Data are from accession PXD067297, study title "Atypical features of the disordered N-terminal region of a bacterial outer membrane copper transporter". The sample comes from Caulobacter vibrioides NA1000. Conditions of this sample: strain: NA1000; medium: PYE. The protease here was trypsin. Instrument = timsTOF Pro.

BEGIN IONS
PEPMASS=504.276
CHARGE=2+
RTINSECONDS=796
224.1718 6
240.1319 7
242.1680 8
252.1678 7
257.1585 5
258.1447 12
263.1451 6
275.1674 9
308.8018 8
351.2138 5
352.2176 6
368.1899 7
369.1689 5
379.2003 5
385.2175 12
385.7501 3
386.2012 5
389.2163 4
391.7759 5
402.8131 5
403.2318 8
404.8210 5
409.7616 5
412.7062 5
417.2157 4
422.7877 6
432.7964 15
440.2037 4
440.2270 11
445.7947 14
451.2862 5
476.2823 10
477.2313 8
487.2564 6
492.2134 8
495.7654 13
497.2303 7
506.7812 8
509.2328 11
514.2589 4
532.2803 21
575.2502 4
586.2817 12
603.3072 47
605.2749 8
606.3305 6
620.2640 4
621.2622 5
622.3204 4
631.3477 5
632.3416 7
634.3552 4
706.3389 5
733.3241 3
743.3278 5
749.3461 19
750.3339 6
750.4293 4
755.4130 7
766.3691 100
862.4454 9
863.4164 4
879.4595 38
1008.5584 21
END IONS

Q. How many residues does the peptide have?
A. Length: 8 residues.

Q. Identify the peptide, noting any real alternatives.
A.
  KLYAEQQK (confidence 99%)

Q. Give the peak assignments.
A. 275.1674 -> y2; 403.2318 -> y3; 532.2803 -> y4; 603.3072 -> y5; 766.3691 -> y6; 879.4595 -> y7; 440.2270 -> y7 2+; 476.2823 -> b4; 257.1585 -> y2-H2O; 258.1447 -> y2-NH3; 385.2175 -> y3-H2O; 386.2012 -> y3-NH3; 514.2589 -> y4-H2O; 586.2817 -> y5-NH3; 749.3461 -> y6-NH3; 862.4454 -> y7-NH3; 224.1718 -> b2-H2O; 495.7654 -> prec-NH3 2+; 477.2313 -> int(LYAE)

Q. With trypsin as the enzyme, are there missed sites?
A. 1, namely after K1.

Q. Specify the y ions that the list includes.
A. y2, y3, y4, y5, y6 and y7.